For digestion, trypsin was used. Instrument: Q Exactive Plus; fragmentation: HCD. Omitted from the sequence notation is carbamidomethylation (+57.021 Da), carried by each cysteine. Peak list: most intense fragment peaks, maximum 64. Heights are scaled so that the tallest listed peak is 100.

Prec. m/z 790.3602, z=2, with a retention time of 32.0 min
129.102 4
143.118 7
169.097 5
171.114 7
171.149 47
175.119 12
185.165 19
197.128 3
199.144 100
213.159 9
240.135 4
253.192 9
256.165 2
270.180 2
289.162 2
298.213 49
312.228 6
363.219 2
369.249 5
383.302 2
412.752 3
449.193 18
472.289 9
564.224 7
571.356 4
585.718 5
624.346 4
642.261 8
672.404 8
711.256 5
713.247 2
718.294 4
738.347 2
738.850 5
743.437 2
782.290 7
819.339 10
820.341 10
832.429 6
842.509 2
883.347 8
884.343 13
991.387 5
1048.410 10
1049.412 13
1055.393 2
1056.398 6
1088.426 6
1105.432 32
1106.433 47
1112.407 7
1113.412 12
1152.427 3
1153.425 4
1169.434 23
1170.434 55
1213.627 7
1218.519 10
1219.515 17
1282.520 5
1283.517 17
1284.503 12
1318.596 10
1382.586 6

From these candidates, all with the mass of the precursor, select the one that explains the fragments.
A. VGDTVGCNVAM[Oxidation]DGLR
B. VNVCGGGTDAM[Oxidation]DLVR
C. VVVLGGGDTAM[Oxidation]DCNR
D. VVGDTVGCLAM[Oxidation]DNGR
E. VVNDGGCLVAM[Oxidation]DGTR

C
Ion types: b and y; matched: 1 for A, 1 for B, 13 for C, 3 for D and 2 for E.

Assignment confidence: 99%
Peak annotations: 199.144 b(2) | 298.213 b(3) | 171.149 a(2) | 1105.432 y(11)-CH4SO | 1169.434 y(11) | 449.193 y(3) | 1049.412 y(10)-CH4SO M+1 | 175.119 y(1) | 1048.410 y(10)-CH4SO | 820.341 y(7)-CH4SO M+1 | 1218.519 y(12)-CH4SO | 819.339 y(7)-CH4SO | 883.347 y(7) | 564.224 y(4) | 1112.407 y(10) | 782.290 y(6) | 312.228 internal VVL | 991.387 y(9)-CH4SO | 1282.520 y(12) | 369.249 internal VVLG | 711.256 y(5) | 718.294 y(6)-CH4SO | 270.180 internal VLG | 289.162 y(2) | 1055.393 y(9)